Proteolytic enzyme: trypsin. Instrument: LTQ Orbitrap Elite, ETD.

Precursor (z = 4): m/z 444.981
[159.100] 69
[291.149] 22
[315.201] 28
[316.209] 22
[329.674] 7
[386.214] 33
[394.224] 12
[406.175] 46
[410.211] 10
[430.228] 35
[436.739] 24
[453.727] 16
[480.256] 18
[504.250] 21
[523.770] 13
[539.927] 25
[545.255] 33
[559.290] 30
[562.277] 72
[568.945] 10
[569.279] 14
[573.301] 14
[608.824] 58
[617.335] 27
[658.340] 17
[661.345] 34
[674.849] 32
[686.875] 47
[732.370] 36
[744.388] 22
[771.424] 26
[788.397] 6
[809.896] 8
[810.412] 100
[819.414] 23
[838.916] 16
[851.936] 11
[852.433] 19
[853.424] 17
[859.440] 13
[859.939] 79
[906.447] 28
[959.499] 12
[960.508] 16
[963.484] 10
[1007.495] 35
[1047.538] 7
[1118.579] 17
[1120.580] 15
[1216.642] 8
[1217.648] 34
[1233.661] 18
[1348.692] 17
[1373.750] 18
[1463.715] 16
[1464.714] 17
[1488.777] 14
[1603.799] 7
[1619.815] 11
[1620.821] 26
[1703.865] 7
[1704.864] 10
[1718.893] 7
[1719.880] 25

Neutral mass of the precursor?
1775.895 Da, i.e. (m/z − 1.00728) × 4.

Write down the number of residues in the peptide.
It has 15 residues.

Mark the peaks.
159.100 is z1 +R | 315.201 is z2 +R | 430.228 is z3 +D | 545.255 is z4 +D | 658.340 is z5 +L | 329.674 is z5²⁺ | 771.424 is z6 +L | 386.214 is z6²⁺ | 436.739 is z7²⁺ +T | 959.499 is z8 +S | 480.256 is z8²⁺ | 523.770 is z9²⁺ +S | 559.290 is z10²⁺ +A | 1216.642 is z11 +V | 608.824 is z11²⁺ | 686.875 is z12²⁺ +R | 744.388 is z13²⁺ +D | 291.149 is c2 +LC[Carbamidomethyl] | 406.175 is c3 +D | 562.277 is c4 +R | 661.345 is c5 +V | 819.414 is c7 +AS | 410.211 is c7²⁺ | 906.447 is c8 +S | 453.727 is c8²⁺ | 1007.495 is c9 +T | 504.250 is c9²⁺ | 1120.580 is c10 +L | 1233.661 is c11 +L | 617.335 is c11²⁺ | 1348.692 is c12 +D | 674.849 is c12²⁺ | 1463.715 is c13 +D | 1619.815 is c14 +R | 810.412 is c14²⁺ | 316.209 is z2+H | 960.508 is z8+H | 1047.538 is z9+H | 1118.579 is z10+H | 1217.648 is z11+H | 1373.750 is z12+H | 1488.777 is z13+H | 1464.714 is c13+i

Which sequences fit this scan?
LC[Carbamidomethyl]DRVASSTLLDDRR (confidence 0.99)